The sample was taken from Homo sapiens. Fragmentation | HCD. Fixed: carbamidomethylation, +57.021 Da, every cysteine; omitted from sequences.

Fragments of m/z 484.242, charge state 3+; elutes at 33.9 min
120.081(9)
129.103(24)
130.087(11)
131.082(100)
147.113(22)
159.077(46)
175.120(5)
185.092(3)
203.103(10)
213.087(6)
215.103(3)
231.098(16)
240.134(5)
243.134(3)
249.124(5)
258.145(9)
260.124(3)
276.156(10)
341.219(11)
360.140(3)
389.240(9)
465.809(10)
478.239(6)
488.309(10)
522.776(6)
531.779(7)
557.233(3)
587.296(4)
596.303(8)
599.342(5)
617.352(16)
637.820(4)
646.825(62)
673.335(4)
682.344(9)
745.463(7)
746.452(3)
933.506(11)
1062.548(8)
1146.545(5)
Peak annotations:
129.103: y1-H2O
130.087: y1-NH3
131.082: a2
147.113: y1
159.077: b2
203.103: internal TE-CO
213.087: internal TE-H2O
231.098: internal TE
243.134: internal LE
258.145: y2-H2O
260.124: b3
276.156: y2
360.140: internal TEE
389.240: y3
478.239: precursor-H2O^3+
488.309: y4
522.776: y9-H2O^2+
531.779: y9^2+
587.296: y10-H2O^2+
596.303: y10^2+
599.342: y5-H2O
617.352: y5
637.820: y11-H2O^2+
646.825: y11^2+
673.335: y12-H2O^2+
682.344: y12^2+
933.506: y8
1062.548: y9
Best hit: SATEEGMKEVLEK
Certainty: 99%
Modified residues: none | Chemical formula: C60H103N15O24S | Share of listed intensity explained: 86% | Bonds covered: 10 of 12 | Taxon: Homo sapiens | Order not shown by the fragments: G6-K8